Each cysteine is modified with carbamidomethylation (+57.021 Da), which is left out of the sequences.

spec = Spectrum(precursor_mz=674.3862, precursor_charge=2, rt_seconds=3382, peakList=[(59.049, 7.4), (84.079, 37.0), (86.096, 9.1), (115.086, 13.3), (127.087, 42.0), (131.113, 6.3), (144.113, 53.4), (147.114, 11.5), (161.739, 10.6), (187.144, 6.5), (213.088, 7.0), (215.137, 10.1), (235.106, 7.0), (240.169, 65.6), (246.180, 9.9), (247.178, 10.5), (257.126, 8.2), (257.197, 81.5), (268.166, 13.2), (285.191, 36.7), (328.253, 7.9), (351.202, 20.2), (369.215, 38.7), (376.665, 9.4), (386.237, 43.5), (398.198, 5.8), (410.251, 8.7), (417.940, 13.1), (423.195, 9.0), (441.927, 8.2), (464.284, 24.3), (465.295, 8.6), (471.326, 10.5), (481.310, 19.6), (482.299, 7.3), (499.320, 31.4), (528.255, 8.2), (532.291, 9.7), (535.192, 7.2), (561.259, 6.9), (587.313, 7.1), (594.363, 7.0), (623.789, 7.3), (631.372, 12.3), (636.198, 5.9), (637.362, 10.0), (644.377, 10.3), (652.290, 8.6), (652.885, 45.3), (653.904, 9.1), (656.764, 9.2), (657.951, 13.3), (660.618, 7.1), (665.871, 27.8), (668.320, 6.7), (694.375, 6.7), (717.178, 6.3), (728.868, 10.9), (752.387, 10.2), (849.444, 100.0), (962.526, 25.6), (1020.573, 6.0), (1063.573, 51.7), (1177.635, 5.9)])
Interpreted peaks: none made
Call: no reliable match

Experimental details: The origin of the sample is Morus alba. Protease for the digest: trypsin. Spectra were recorded on 6550 iFunnel Q-TOF LC/MS using CID fragmentation.